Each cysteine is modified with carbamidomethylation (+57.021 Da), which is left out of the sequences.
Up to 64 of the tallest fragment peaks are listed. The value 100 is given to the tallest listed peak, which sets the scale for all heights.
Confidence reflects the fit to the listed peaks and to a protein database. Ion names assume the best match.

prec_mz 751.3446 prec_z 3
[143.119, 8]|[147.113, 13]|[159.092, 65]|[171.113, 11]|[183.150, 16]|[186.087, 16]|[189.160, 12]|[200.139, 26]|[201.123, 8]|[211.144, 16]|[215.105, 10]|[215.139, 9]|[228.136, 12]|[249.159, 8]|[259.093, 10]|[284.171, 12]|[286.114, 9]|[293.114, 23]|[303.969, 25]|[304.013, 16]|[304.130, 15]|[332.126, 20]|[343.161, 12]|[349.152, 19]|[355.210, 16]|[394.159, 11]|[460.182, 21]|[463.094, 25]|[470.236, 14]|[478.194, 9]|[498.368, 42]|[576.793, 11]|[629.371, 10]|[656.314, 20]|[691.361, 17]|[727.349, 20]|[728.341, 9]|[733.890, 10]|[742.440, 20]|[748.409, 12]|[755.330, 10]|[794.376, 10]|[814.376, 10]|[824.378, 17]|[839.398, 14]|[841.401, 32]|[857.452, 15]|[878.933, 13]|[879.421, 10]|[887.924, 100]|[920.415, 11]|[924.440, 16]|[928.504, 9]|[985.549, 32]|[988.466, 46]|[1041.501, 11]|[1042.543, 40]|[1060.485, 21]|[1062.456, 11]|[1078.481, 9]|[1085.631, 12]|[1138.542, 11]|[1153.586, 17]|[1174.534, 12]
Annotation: 147.113 is y1 +K, 284.171 is y2 +H, 355.210 is y3 +A, 470.236 is y4 +D, 656.314 is y5 +W, 727.349 is y6 +A, 841.401 is y7 +N, 988.466 is y8 +F, 1174.534 is y9 +W, 839.398 is y14(2+), 887.924 is y15(2+) +P, 186.087 is b2 +QG, 349.152 is b3 +Y, 478.194 is b4 +E, 920.415 is b8, 1078.481 is b10 +TG, 824.378 is y7-17, 879.421 is y15-17(2+), 332.126 is b3-17, 460.182 is b4-18, 755.330 is b7-18, 1060.485 is b10-18, 293.114 is int(YE), 159.092 is imm. W
Ranked matches: {"QGYEPPTFTGWFNAWDAHK": "confident"}
Calculated mass: 2251.0123 Da | Mass error: -0.1 ppm | Matched intensity: 48% | From protein: Villin-like protein isoform X1 (vill, A0A8M9P642) | Residues: 758-776 | Species: Danio rerio | Observed mass: 2251.012 Da | Residues the ladder does not order: Q1-G2, P6-F8, T9-G10

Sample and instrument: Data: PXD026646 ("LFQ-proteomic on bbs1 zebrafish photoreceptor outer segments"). Taxon: Danio rerio. Proteins were subjected to digestion with trypsin. The measurements used Q Exactive HF as the mass spectrometer and HCD for fragmentation.